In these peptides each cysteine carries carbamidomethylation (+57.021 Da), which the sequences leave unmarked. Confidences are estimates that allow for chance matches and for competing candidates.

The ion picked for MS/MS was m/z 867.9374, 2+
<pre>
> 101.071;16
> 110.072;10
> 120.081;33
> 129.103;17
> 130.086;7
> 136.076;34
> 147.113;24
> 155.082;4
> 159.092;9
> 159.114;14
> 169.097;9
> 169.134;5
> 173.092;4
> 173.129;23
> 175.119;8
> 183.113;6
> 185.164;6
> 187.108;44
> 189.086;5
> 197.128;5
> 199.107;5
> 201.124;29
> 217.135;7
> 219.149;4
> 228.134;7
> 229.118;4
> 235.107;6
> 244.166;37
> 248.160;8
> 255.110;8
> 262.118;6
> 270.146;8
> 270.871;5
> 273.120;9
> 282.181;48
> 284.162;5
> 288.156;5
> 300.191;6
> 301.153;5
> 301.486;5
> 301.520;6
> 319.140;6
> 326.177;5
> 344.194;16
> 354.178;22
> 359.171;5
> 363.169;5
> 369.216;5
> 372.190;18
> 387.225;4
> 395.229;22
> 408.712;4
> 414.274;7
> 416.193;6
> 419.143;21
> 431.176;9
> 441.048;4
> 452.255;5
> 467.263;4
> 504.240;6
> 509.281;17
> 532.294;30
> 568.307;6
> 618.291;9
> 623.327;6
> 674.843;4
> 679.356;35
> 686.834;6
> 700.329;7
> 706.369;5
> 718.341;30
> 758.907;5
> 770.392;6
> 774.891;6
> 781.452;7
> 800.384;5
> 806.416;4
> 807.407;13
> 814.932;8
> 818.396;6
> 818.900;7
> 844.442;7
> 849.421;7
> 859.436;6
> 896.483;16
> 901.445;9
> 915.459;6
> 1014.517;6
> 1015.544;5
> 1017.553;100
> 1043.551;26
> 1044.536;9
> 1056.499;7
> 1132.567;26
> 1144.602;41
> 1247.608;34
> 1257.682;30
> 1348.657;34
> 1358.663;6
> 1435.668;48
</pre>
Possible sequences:
- VSLSTDDPLQFHFTK (confidence 99%)
PTMs: none
Elemental formula: C79H119N19O25
Precursor mass error: -1.3 ppm
Share of listed intensity explained: 52%
Measured neutral mass: 1733.860 Da
Specificity: one end was not made by the enzyme
Stretches of unproven order: P8-L9
Labelled peaks:
101.071	Imm-Q
110.072	Imm-H
120.081	Imm-F
129.103	y1-H2O
130.086	y1-NH3
147.113	y1
159.114	a2
169.097	b2-H2O
173.129	internal-SL-CO
183.113	internal-SL-H2O
187.108	b2
189.086	internal-ST
201.124	internal-SL
248.160	y2
270.146	internal-SLS-H2O
282.181	b3-H2O
288.156	internal-SLS
300.191	b3
369.216	b4-H2O
387.225	b4
395.229	y3
419.143	internal-STDD
509.281	y8²⁺
532.294	y4
623.327	internal-PLQFH
679.356	y5
718.341	y12²⁺
774.891	y13²⁺
807.407	y6
818.396	y14²⁺
818.900	y14²⁺ 13C
859.436	p-NH3²⁺
1017.553	y8
1247.608	y10
1348.657	y11

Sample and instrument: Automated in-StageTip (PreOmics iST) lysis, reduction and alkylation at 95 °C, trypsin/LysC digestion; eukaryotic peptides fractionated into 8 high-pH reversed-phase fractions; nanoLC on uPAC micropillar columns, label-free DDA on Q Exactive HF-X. Sample conditions: organism: Gallus gallus; fraction: high-pH fraction 7. enzyme=trypsin. The spectra were recorded with HCD fragmentation.